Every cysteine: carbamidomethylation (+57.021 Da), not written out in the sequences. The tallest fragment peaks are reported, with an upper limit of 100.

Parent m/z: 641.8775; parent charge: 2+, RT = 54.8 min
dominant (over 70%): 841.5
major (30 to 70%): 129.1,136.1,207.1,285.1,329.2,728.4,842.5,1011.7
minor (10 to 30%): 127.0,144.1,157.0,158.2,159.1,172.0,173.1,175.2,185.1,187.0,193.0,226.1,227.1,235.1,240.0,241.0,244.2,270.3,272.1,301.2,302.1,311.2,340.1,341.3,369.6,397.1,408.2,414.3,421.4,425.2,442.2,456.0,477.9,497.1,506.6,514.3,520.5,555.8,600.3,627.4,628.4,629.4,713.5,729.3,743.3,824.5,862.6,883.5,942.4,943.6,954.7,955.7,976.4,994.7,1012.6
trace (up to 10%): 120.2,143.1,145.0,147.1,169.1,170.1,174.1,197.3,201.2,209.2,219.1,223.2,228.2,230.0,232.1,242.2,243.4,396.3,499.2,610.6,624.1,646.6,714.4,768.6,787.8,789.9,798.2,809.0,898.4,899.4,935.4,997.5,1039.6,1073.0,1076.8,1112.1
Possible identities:
1. SGLALPARWRR (0.95)
Monoisotopic mass: 1281.7418 Da
Explained intensity: 24%
Backbone bonds with an ion: 4 of 10
Residues the ladder does not order: S1-A4, P6-A7, R8-R10
Labelled peaks: 841.5 (y6) | 329.2 (b4) | 842.5 (y6 13C) | 301.2 (a4) | 175.2 (y1) | 954.7 (y7) | 824.5 (y6-NH3) | 421.4 (y6^2+) | 442.2 (b5) | 311.2 (b4-H2O) | 159.1 (Imm-W) | 127.0 (b2-H2O) | 477.9 (y7^2+) | 240.0 (b3-H2O) | 955.7 (y7 13C) | 610.6 (b7)

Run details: The sample analysed here came from Mycolicibacterium smegmatis. Recorded for this sample: material: whole cells; medium: Middlebrook 7H9; time: mid-exponential phase (OD600 0.8); genotype: nagA deletion mutant. Peptides were produced with trypsin as the protease. Mass spectrometer: Orbitrap Fusion. Expect fragment mass errors of up to 0.5 m/z.